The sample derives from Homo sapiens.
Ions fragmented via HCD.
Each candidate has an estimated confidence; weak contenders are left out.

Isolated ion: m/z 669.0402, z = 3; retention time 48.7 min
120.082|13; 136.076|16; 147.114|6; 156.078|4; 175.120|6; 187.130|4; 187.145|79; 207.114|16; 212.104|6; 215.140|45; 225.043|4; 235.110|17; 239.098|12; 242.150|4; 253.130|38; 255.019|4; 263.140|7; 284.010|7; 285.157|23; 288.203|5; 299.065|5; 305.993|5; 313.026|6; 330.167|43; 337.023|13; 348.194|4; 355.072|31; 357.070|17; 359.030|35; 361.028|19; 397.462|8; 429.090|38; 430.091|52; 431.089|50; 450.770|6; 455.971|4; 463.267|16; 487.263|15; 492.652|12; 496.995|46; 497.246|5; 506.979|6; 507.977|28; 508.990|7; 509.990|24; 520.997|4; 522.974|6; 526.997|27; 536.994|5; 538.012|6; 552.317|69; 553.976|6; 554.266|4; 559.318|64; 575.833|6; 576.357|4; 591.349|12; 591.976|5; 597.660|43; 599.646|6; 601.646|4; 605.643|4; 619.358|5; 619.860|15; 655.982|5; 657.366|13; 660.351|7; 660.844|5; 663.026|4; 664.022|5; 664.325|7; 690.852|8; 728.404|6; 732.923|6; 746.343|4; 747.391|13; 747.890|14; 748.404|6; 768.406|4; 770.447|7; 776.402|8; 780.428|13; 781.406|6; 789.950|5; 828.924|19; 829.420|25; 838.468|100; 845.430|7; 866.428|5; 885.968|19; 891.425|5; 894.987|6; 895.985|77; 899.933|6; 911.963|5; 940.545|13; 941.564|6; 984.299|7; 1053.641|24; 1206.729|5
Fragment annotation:
y15²⁺	838.47
a2	187.15
y16²⁺	895.99
y15³⁺	559.32
b2	215.14
b3	330.17
y16³⁺	597.66
y2	253.13
y4	463.27
y8²⁺	450.77
y13²⁺	732.92
y11²⁺	619.36
y14²⁺	789.95
y5	576.36
y1	156.08
Ranked matches: {"TLDPNQVSLHPQVLPLPH": "firm"}
Modifications: none
Elemental formula: C91H145N25O26
Calculated mass: 2004.0793 Da
Precursor error: +9.7 ppm
Explained intensity: 34%
Bond coverage: 10 of 17
From protein: Protein phosphatase Slingshot homolog 2 (SSH2, Q76I76)
Measured neutral mass: 2004.099 Da